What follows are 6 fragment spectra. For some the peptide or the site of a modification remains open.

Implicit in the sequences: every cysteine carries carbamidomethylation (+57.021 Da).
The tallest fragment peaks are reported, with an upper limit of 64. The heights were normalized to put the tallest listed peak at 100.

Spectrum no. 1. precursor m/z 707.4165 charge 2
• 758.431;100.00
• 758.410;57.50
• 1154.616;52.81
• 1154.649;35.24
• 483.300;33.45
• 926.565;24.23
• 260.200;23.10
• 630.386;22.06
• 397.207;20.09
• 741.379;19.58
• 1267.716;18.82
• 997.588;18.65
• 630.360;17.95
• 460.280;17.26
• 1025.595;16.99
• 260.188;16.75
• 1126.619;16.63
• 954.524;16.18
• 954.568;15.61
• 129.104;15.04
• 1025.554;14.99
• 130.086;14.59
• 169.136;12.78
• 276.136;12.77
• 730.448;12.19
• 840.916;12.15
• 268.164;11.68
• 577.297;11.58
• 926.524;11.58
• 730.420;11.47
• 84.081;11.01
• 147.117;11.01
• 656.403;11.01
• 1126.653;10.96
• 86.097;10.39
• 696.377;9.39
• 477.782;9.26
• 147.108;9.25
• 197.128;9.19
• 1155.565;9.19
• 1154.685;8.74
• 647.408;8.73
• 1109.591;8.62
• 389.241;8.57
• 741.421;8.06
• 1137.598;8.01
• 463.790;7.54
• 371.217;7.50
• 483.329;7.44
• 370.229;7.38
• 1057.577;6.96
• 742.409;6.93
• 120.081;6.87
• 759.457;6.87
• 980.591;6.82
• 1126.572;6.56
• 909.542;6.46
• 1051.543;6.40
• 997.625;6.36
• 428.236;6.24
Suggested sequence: RNVIFQPVAELK
Confidence: 0.90
Competing matches: nothing close
Modifications: none
Peak labels: {"84.081": "immonium K-17", "86.097": "immonium L/I", "120.081": "immonium F", "129.104": "y1-18", "130.086": "y1-17", "169.136": "int. PV-28", "197.128": "int. PV", "260.200": "y2", "276.136": "int. FQ", "370.229": "b3", "389.241": "y3", "460.280": "y4", "477.782": "b8^2+", "483.300": "b4", "630.360": "b5", "656.403": "y6", "741.421": "b6-17", "758.431": "b6", "926.565": "a8", "954.568": "b8", "1025.595": "b9", "1126.653": "y10-17", "1137.598": "b10-17", "1154.616": "b10", "1267.716": "b11"}

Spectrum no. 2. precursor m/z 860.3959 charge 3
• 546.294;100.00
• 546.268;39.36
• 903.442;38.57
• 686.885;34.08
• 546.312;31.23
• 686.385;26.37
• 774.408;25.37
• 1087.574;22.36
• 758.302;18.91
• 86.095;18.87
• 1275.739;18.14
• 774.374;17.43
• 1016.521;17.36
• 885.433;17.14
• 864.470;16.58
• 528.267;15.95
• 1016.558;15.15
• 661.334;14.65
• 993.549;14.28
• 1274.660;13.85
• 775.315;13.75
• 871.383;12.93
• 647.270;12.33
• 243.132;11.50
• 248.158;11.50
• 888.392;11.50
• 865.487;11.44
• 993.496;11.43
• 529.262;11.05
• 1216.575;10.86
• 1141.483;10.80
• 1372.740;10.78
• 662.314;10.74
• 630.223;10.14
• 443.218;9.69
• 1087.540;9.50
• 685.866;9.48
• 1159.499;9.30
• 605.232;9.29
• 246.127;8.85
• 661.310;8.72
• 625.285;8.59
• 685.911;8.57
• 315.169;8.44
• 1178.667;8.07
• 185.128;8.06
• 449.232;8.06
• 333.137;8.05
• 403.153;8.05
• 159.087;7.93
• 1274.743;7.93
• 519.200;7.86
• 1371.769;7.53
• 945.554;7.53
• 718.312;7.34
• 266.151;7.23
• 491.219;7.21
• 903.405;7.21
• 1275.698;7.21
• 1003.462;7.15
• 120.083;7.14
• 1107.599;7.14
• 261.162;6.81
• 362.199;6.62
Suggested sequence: MSNWQGAIDSCLEALELDPSNTK
Confidence: 0.99
Competing matches: nothing close
Modifications: only the fixed ones
Peak labels: {"86.095": "immonium L/I", "185.128": "int. AI", "243.132": "int. LE", "248.158": "y2", "362.199": "y3", "443.218": "y8-18^2+", "449.232": "y4", "519.200": "b4", "529.262": "y5-17", "546.294": "y5", "630.223": "b5-17", "647.270": "b5", "661.310": "y6", "758.302": "b7-17", "774.408": "y7", "775.315": "b7", "871.383": "b8-17", "885.433": "y8-18", "888.392": "b8", "903.442": "y8", "1016.521": "y9", "1087.574": "y10"}

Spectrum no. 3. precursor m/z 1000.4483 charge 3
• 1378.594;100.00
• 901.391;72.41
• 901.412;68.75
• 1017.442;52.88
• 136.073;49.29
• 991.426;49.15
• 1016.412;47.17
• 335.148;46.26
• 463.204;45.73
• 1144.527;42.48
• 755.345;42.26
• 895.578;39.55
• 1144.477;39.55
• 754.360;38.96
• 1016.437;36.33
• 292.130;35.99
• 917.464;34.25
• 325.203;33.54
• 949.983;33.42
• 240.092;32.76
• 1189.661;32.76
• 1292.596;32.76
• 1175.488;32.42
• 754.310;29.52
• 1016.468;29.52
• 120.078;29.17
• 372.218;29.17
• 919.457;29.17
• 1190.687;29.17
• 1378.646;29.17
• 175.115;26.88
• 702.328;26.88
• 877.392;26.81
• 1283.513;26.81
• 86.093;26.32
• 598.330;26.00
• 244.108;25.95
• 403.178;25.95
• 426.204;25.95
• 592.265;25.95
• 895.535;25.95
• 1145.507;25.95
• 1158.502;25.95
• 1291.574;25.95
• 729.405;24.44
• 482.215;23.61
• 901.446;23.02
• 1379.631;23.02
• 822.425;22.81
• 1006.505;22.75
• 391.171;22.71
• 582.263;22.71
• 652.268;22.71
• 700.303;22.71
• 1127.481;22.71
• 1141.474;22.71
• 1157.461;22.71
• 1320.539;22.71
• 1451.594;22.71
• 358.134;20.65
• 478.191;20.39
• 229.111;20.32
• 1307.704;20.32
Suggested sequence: YQLDNQDNPSYIGLSFQDFYQQCR
Confidence: 0.90
Competing matches: nothing close
Modifications: only the fixed ones
Peak labels: {"120.078": "immonium F", "136.073": "immonium Y", "175.115": "y1", "292.130": "b2", "335.148": "y2", "358.134": "int. DNQ", "463.204": "y3", "478.191": "int. SFQD", "901.391": "y6", "991.426": "b8", "1016.437": "y7", "1144.477": "y8", "1175.488": "b10", "1291.574": "y9", "1320.539": "b11-18", "1378.594": "y10"}

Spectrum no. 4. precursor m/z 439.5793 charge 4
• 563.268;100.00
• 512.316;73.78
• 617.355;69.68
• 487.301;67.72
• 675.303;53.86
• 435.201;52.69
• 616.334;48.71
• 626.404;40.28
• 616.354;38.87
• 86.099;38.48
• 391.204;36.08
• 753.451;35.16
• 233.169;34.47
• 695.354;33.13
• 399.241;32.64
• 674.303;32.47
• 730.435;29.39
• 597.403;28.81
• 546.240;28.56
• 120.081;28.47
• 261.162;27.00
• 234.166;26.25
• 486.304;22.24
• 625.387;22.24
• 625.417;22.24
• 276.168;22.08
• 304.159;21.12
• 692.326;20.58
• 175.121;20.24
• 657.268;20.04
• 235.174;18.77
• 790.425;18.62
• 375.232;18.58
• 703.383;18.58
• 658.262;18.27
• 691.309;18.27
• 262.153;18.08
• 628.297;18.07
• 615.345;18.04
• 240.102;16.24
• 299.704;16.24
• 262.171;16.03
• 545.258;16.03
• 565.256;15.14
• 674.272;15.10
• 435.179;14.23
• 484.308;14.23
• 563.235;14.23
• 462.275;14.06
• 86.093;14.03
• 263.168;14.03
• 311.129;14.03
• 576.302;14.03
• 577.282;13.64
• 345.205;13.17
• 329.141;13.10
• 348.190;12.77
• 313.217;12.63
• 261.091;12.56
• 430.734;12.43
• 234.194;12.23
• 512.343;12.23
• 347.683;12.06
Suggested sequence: no reliable match

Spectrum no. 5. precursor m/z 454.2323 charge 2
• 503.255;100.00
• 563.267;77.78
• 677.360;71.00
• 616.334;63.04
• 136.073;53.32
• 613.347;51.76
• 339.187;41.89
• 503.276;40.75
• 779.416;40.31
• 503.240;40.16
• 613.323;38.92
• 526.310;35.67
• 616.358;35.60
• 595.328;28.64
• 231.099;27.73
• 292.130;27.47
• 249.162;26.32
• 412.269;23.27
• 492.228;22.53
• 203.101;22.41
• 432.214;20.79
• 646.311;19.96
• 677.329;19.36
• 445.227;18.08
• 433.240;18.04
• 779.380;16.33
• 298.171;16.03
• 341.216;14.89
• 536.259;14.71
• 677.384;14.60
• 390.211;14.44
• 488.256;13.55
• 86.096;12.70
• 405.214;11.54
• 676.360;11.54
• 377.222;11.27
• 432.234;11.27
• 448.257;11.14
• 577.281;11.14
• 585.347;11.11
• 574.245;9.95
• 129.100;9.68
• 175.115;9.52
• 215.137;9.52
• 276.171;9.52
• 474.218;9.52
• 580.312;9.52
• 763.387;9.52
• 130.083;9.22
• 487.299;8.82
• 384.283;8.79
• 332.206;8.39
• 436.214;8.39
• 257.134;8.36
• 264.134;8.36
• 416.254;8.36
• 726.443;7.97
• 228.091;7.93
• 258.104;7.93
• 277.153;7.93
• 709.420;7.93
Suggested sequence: GAYLAQER
Confidence: 0.40
Competing matches: nothing close
Peak labels: {"86.096": "immonium L/I", "264.134": "a3", "292.130": "b3", "377.222": "a4", "390.211": "y6^2+", "405.214": "b4", "432.214": "y3", "445.227": "precursor-18^2+", "503.255": "y4", "616.334": "y5", "779.416": "y6"}

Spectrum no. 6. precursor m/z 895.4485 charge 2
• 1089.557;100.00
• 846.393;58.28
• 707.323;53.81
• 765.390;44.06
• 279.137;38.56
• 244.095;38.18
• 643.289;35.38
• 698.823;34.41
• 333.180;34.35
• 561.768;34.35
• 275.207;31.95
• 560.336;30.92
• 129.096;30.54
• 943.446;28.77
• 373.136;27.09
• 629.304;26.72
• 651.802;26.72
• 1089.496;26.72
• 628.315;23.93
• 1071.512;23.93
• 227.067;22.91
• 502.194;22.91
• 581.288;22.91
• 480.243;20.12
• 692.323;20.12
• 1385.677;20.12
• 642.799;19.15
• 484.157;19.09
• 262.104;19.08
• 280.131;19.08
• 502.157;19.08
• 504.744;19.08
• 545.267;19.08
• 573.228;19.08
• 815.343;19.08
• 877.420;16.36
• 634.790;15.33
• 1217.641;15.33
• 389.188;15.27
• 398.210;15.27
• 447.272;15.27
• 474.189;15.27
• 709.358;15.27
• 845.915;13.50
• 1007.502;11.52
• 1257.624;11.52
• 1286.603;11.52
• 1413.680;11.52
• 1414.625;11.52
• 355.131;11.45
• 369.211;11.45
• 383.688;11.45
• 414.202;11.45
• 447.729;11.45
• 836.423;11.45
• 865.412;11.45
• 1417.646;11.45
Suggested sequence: unassigned

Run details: organism=Homo sapiens. Tryptic peptides from 4 µg cell lysate, injected onto 2 m monolithic silica C18 capillary column (100 µm i.d.), 8 h gradient at 500 nL/min, TripleTOF 5600. Protease: trypsin. Instrument: TripleTOF 5600.